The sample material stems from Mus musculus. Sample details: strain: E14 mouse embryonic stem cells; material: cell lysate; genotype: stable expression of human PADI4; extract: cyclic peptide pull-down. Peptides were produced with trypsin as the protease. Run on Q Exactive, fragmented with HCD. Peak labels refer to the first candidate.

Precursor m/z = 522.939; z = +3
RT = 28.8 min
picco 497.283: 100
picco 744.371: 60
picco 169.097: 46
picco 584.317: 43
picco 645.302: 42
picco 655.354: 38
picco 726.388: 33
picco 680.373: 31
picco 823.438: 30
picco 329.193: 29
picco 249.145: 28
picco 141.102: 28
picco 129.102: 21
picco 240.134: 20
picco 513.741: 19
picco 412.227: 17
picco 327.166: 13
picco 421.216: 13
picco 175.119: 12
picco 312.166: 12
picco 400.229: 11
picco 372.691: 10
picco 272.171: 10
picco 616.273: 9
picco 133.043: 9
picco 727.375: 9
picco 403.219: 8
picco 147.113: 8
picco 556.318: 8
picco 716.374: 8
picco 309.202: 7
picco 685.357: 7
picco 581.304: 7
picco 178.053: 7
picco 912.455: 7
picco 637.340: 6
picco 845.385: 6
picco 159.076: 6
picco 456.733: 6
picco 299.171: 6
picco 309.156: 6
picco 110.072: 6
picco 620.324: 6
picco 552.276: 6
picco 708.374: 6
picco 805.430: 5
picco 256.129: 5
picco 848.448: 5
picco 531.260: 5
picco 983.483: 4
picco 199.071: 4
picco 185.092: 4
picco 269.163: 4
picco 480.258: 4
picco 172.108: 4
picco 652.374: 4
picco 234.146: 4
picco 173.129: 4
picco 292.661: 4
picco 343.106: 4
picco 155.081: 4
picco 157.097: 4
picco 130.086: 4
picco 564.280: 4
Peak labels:
  175.119 y1
  329.193 y3
  400.229 y4
  497.283 y5
  249.145 y5²⁺
  584.317 y6
  292.661 y6²⁺
  655.354 y7
  726.388 y8
  823.438 y9
  412.227 y9²⁺
  531.260 b5
  645.302 b6
  744.371 b7
  372.691 b7²⁺
  421.216 b8²⁺
  912.455 b9
  456.733 b9²⁺
  312.166 y3-NH3
  480.258 y5-NH3
  637.340 y7-H2O
  708.374 y8-H2O
  805.430 y9-H2O
  403.219 y9-H2O²⁺
  581.304 b6-CH4SO
  680.373 b7-CH4SO
  716.374 a7
  141.102 internal-PA-CO
  155.081 internal-PG
  157.097 internal-SP-CO
  159.076 internal-SA
  169.097 internal-PA
  185.092 internal-SP
  240.134 internal-PAA
  256.129 internal-ASP
  327.166 internal-PAAS
  616.273 internal-PM(+15.99)SANV
Putative IDs: {"KPM(+15.99)SANVPAASPAPGR": "confident"}
Formula: C66H111N21O21S; Theoretical neutral mass: 1565.7984 Da; Matched intensity: 79%; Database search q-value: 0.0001; Protein: Death-inducer obliterator 1 (Dido1, Q8C9B9); Location: 637-652; Protein's organism: Mus musculus; Neutral mass: 1565.795 Da; Stretches of unproven order: K1-A5, P14-G15